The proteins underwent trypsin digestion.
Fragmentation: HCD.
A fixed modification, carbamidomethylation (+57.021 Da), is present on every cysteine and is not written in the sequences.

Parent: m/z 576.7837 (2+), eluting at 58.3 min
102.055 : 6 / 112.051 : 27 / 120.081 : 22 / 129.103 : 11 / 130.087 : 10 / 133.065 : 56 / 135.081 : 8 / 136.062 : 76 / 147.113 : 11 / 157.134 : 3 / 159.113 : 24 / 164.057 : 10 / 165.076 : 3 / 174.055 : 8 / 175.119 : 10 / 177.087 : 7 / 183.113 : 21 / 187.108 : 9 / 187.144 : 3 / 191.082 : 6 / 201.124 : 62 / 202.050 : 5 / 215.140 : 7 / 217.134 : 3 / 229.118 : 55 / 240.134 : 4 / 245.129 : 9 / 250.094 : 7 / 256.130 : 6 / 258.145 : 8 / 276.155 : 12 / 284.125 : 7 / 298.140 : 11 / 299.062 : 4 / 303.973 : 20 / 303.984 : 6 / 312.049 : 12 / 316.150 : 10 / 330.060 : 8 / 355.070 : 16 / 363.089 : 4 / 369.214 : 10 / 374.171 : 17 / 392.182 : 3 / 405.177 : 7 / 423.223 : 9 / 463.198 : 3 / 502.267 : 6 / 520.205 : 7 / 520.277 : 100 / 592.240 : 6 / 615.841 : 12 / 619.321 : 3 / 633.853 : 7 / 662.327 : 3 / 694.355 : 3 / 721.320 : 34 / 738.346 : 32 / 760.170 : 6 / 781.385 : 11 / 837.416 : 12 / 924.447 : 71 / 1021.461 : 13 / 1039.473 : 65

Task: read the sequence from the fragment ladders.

Neutral mass 1151.553 Da (precursor m/z 576.7837, 2+).

y series | from C-terminus | start H2O + H+ (19.018):
y1 147.113: +128.095 = K
y2 276.155: +129.042 = E
y3 423.223: +147.068 = F
y4 520.277: +97.054 = P
y 738.346: +218.069 = tentatively A + M(+15.99), or M + S, order unknown
y 837.416: +99.070 = V
y 924.447: +87.031 = S
y 1039.473: +115.026 = D
Going from the last y ion to the whole peptide (MH+): 113.09 = L/I

b ladder (N-terminus first), start = proton (1.007):
b2 229.118: +228.111 = tentatively D + L/I, or E + V, or M + P, order unknown
b3 316.150: +87.032 = S

Sequence with mass gaps: LDSV<gap 218.069>PFEK. Read L as L or I.

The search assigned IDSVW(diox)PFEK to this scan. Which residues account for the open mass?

218.069 = W(diox) (calculated 218.069)
Total: 1151.550 Da calculated, 1151.553 Da from the precursor.

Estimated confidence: very likely, 90%
Fragment matches: [(520.277, "y4"), (924.447, "y7"), (1039.473, "y8"), (201.124, "a2"), (229.118, "b2"), (721.320, "y5-NH3"), (738.346, "y5"), (159.113, "internal SV-CO"), (120.081, "immonium F"), (374.171, "internal PFE"), (1021.461, "y8-H2O"), (837.416, "y6"), (276.155, "y2"), (298.140, "b3-H2O"), (129.103, "y1-H2O"), (147.113, "y1"), (316.150, "b3"), (130.087, "y1-NH3"), (187.108, "internal SV"), (423.223, "y3"), (245.129, "internal PF"), (258.145, "y2-H2O"), (520.205, "internal DSVW(diox)"), (405.177, "internal SVW(diox)"), (592.240, "internal W(diox)PFE"), (502.267, "y4-H2O"), (102.055, "immonium E"), (217.134, "internal PF-CO"), (463.198, "internal W(diox)PF")]